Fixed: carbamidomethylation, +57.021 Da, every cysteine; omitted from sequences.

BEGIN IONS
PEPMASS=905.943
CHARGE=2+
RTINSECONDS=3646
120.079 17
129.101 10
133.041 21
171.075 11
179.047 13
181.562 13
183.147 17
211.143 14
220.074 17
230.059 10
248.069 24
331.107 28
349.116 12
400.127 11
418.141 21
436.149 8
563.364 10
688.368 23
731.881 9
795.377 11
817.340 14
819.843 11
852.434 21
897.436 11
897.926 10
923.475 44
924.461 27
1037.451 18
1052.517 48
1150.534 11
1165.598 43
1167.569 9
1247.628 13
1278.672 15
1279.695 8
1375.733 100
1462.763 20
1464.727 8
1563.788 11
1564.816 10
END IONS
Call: CSTSPLLEACEFLRK
Confidence: confident
Not ruled out: -
Intensity explained: 72%; Bonds covered: 9 of 14; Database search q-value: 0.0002; Protein match: Lactotransferrin (LTF, P02788); Protein positions: 696-710; Order taken from the database: C1-S2, C10-E11, F12-K15
Peak annotations: imm. F = 120.08, y(1)-H2O = 129.10, a(1) = 133.04, int. PL-CO = 183.15, int. PL = 211.14, a(2) = 220.07, b(2)-H2O = 230.06, b(2) = 248.07, b(3)-H2O = 331.11, b(3) = 349.12, b(4)-H2O = 418.14, b(4) = 436.15, y(4) = 563.36, y(11)++ = 688.37, y(12)++ = 731.88, y(6) = 852.43, precursor-NH3++ = 897.44, y(7) = 923.48, y(8) = 1052.52, y(9) = 1165.60, y(10) = 1278.67, y(11) = 1375.73, y(12) = 1462.76

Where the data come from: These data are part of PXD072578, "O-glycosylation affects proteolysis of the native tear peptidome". Sample: Homo sapiens. Sample details: material: tear fluid; extract: endogenous peptides (10 kDa filtrate). The peptides were measured without protease digestion. Data were collected with HCD fragmentation on Orbitrap Eclipse.